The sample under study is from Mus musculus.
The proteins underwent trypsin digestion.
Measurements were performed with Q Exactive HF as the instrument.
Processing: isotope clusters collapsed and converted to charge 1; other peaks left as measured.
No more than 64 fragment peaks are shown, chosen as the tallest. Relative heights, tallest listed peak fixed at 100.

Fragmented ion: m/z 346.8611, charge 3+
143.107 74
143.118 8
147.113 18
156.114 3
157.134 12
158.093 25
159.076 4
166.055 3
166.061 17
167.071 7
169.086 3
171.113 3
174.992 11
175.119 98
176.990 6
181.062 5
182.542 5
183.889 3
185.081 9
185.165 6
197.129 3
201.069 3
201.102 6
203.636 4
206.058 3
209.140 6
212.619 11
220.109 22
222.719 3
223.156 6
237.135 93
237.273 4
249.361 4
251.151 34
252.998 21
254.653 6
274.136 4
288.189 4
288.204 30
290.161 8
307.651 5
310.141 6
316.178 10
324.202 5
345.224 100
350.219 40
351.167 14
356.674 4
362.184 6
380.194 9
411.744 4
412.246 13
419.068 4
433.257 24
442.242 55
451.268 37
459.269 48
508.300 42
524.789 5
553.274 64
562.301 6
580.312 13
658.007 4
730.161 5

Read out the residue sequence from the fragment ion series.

In neutral form, the 3+ precursor at m/z 346.8611 has a mass of 1037.561 Da.

y series (read from the C-terminus; start 19.018, water plus a proton):
y1 175.119: +156.101 = R
y2 288.204: +113.085 = L/I
y3 345.224: +57.020 = G
y4 459.269: +114.045 = N
From the end of the y ladder to the whole peptide (MH+): 579.30 = an unresolved gap

b ladder from the N-terminus, baseline proton = 1.007:
b2 237.135: +236.128 = tentatively H + V, order unknown
b3 350.219: +113.084 = L/I
b4 451.268: +101.049 = T
b5 580.312: +129.044 = E

That gives <236.128>LTENGLR; these steps do not settle the rest. Any L could be I.

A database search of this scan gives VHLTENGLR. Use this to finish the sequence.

VH weighs 236.127, for the gap of 236.128.
Peptide mass: 1037.562 Da (calculated).

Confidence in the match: near certain
Assignments: 175.12 = y(1), 288.20 = y(2), 345.22 = y(3), 459.27 = y(4), 237.14 = b(2), 350.22 = b(3), 451.27 = b(4), 580.31 = b(5), 158.09 = y(1)-NH3, 442.24 = y(4)-NH3, 433.26 = b(4)-H2O, 562.30 = b(5)-H2O, 209.14 = a(2), 143.12 = internal-GL-CO, 171.11 = internal-GL, 223.16 = internal-HL-CO, 251.15 = internal-HL